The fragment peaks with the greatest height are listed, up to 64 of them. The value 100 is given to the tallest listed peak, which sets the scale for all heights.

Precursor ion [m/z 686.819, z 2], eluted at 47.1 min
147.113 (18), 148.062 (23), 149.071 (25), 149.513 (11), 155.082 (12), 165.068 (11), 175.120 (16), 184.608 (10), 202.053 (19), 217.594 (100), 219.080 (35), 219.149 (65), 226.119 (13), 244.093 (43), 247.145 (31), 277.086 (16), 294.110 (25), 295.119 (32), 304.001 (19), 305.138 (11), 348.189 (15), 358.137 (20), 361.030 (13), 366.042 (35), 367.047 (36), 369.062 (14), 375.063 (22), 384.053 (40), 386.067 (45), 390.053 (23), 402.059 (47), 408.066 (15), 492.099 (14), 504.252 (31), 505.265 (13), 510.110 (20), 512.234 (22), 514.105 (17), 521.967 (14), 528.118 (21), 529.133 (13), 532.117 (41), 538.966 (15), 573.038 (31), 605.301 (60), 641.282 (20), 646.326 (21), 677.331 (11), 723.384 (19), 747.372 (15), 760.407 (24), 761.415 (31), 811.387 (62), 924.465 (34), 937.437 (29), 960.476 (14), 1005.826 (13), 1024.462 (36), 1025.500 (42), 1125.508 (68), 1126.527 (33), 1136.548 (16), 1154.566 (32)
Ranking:
#1 AM(ox)ETLGIEYSDK (0.99)
Modified residues: oxidation on M2
Matched intensity: 21%
From protein: Guanine nucleotide-binding protein G(o) subunit alpha (gnao1b, Q6P967)
Protein positions: 87-98
Organism: Danio rerio
Order not fixed by the main ion series: A1-M2, G6-I7, S10-D11
Ion assignments:
y1	147.113
b2-CH4SO	155.082
b2	219.080
y9-H2O 2+	504.252
y4	512.234
y5	641.282
y7	811.387
y8	924.465
b9	1024.462
y9	1025.500
y10-H2O	1136.548
y10	1154.566

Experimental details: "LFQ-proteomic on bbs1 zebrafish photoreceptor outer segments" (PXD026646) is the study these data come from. The sample was obtained from Danio rerio. Experimental condition: material: photoreceptor outer segments (retina); genotype: bbs1 knockout; time: adult, 5 months; extract: sucrose gradient enriched outer segments. The proteins underwent trypsin digestion. Which instrument and fragmentation? Q Exactive HF and HCD.